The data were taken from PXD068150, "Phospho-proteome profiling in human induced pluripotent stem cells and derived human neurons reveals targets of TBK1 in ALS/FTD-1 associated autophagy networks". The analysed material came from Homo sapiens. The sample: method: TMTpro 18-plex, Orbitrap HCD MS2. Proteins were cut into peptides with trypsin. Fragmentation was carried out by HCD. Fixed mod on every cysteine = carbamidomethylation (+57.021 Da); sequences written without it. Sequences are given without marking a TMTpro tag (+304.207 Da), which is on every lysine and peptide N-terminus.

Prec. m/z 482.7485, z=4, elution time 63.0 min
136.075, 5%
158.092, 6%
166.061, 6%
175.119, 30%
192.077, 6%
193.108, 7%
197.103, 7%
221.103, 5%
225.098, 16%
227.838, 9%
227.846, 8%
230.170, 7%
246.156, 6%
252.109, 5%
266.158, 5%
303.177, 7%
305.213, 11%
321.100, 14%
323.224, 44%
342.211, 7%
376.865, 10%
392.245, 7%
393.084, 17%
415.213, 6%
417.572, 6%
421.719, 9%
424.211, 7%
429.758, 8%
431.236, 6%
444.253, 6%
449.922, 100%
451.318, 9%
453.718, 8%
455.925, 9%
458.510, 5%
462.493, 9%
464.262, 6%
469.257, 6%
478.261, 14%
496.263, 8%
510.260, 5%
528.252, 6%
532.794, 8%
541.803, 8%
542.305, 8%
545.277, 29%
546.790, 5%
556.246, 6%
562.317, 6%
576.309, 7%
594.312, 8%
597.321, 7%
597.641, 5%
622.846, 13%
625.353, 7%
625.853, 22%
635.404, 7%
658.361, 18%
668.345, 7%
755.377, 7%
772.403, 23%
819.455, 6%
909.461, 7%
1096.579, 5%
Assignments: y1 = 175.119; y2 = 303.177; y3 = 431.236; y4 = 545.277; y5 = 658.361; y6 = 772.403; y7 = 909.461; b5^2+ = 453.718; b6^2+ = 510.260; b8^3+ = 424.211; y1-NH3 = 158.092; y4-NH3 = 528.252; y6-NH3 = 755.377; whole tag = 305.213
Candidates:
- HSTEM[Oxidation]LHNLNQQR, probability 99%
Chemical formula: C73[13C]7H131N25[15N]2O26S
Calculated mass: 1926.9655 Da
Precursor error: -0.3 ppm
Bonds covered: 8 of 12
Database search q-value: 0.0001
Organism: Homo sapiens
Neutral mass: 1926.965 Da
Residues whose order the peaks leave open: H1-M5